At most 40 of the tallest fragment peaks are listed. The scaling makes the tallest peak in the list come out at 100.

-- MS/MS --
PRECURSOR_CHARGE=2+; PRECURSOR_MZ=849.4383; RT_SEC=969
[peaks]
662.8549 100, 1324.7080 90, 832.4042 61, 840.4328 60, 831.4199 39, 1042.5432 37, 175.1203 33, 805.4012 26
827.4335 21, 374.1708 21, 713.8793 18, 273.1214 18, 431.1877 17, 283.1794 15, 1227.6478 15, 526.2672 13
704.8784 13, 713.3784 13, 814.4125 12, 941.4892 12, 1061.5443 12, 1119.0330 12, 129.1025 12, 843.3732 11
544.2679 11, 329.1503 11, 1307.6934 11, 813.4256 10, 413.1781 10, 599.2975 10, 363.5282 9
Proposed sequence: TGNTPGKTQTLNFYR
Chance of being right: 0.99
Also possible: -
Mods: none
Matched intensity: 63%
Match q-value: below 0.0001
Source protein: Probable GTP-binding protein EngB (engB, A0A8S0WVA2)
Residues: 52-66
Neutral mass: 1696.862 Da
Order not fixed by the main ion series: T1-N3, G6-K7, T10-L11, N12-Y14
Ions assigned:
175.1203 → y(1)
599.2975 → y(4)
813.4256 → y(6)
941.4892 → y(7)
1042.5432 → y(8)
1227.6478 → y(10)
1324.7080 → y(11)
662.8549 → y(11)^2
713.3784 → y(12)^2
273.1214 → b(3)
374.1708 → b(4)
1307.6934 → y(11)-17
704.8784 → y(12)-17^2
840.4328 → precursor-18^2
283.1794 → PGK internal
713.8793 → y(12)^2 isotope

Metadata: Source species: Acididesulfobacillus acetoxydans. The sample: strain: DSM 29876; material: cells; medium: anoxic basal medium with glycerol and yeast extract; time: mid-exponential phase; treatment: nitrate as electron acceptor (20 mM nitrate). The proteins underwent trypsin digestion. The instrument in this experiment was Orbitrap Exploris 480; ions were fragmented by HCD.